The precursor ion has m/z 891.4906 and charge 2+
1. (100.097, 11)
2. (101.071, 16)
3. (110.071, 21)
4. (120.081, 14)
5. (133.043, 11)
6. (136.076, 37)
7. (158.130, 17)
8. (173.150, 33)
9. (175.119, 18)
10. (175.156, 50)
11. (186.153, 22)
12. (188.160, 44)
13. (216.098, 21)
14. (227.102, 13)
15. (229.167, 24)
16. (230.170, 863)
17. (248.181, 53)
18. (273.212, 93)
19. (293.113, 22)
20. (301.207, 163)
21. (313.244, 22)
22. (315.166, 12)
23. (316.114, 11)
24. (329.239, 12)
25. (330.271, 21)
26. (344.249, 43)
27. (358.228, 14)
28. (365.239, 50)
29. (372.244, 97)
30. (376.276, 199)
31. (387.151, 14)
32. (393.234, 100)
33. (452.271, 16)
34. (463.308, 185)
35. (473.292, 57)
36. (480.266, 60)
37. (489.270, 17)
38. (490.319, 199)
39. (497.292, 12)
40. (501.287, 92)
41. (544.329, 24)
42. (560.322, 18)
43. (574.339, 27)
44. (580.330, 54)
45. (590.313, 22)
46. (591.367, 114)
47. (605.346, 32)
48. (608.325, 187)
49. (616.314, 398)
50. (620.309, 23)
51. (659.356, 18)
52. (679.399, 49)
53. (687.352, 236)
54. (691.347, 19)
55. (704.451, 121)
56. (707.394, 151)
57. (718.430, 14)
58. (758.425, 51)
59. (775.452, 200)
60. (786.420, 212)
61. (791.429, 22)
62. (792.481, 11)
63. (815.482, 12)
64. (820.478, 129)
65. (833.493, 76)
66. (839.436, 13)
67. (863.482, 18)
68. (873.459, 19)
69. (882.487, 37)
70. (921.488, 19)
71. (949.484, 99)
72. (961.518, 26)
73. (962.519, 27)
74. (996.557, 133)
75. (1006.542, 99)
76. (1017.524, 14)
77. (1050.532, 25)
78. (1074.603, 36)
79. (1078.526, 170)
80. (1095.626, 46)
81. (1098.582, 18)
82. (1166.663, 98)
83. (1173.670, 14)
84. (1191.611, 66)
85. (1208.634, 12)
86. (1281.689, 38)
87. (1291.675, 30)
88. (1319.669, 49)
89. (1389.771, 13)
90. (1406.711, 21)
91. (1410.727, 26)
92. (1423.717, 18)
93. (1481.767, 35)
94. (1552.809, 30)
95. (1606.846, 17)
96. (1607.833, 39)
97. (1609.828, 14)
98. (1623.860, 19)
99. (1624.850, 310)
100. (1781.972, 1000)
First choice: (tmt)-AAEDAVYELQSK(tmt)
Probability: 0.99
Modifications: a TMT 6/10/11-plex tag on the N-terminus and a TMT 6/10/11-plex tag on K12
Formula: C73[13C]8H130N16[15N]2O26
Calculated mass: 1780.9613 Da
Mass error: +3.0 ppm
Explained intensity: 66%
Backbone bonds with an ion: 11 of 11
From protein: Envoplakin (EVPL, Q92817)
Annotation: imm Q = 101.071; imm Y = 136.076; whole tag = 230.170; a1 = 273.212; b1 = 301.207; int(AED) = 316.114; a2 = 344.249; b2 = 372.244; y1 = 376.276; int(AEDA) = 387.151; y2 = 463.308; a3 = 473.292; b3 = 501.287; y3-17 = 574.339; y3 = 591.367; b4 = 616.314; a5 = 659.356; b5 = 687.352; y4 = 704.451; a6 = 758.425; b6 = 786.420; y5-18 = 815.482; y5 = 833.493; precursor-18^2+ = 882.487; a7 = 921.488; b7 = 949.484; y6 = 996.557; a8 = 1050.532; b8 = 1078.526; y7 = 1095.626; y8 = 1166.663; b9 = 1191.611; y9 = 1281.689; a10 = 1291.675; b10 = 1319.669; b11 = 1406.711; y10 = 1410.727; y11 = 1481.767; precursor = 1781.972

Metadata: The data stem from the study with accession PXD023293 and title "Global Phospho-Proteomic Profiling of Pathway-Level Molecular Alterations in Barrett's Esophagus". The sample derives from Homo sapiens. Sample details: material: esophageal biopsy; multiplexed: Barrett's esophagus, paired adjacent normal and non-Barrett's control biopsies. Digestion was done with trypsin. These spectra were measured on Q Exactive HF-X. These are deconvoluted peaks, so an ion of higher charge, the precursor included, can appear at its 1+ m/z.